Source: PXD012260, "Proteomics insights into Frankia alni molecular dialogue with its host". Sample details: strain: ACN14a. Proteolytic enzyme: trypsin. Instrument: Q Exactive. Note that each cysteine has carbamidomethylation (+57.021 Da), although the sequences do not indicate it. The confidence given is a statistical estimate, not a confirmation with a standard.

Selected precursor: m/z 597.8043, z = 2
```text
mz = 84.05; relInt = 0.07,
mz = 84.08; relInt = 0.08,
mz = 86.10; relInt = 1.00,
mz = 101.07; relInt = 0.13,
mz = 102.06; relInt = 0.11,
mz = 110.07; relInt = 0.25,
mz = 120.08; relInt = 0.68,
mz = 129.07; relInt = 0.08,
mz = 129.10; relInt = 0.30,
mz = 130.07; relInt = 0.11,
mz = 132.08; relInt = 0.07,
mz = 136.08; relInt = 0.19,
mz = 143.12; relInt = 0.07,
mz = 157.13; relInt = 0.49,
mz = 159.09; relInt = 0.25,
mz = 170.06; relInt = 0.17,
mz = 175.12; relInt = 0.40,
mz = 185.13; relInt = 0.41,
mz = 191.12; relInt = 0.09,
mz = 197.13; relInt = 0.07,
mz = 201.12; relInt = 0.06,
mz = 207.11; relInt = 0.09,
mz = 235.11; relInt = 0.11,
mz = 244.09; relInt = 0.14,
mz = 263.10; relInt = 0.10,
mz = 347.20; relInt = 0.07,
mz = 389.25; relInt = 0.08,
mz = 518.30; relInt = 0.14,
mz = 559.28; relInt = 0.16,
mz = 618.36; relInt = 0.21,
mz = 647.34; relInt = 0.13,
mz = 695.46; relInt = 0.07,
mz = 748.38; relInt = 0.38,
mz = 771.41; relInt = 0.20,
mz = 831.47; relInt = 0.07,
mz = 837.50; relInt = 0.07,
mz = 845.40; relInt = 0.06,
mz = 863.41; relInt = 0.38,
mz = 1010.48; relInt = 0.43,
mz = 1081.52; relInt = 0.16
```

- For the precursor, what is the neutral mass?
  The value is 1193.594 Da, the product of (m/z − 1.00728) and 2.

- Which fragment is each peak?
  y1 +R at 175.12 | y3 +TI at 389.25 | y4 +E at 518.30 | y5 +E at 647.34 | y6 +T at 748.38 | y7 +D at 863.41 | y8 +F at 1010.48 | y9 +A at 1081.52 | b2 +LA at 185.13 | y7-H2O at 845.40 | a2 at 157.13 | int. FD-CO at 235.11 | int. FD at 263.10 | immonium E-H2O at 84.05 | immonium L/I at 86.10 | immonium E at 102.06 | immonium F at 120.08

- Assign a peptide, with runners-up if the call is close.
  LAFDTEETIR
Confidence in the match: near certain, 99%

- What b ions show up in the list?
  b2.

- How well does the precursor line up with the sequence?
  Calc. m/z 597.8037, error +1.0 ppm.

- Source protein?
  Quinone binding protein putative Glyoxalase domain (FRAAL5706, Q0RDX8), residues 49 to 58.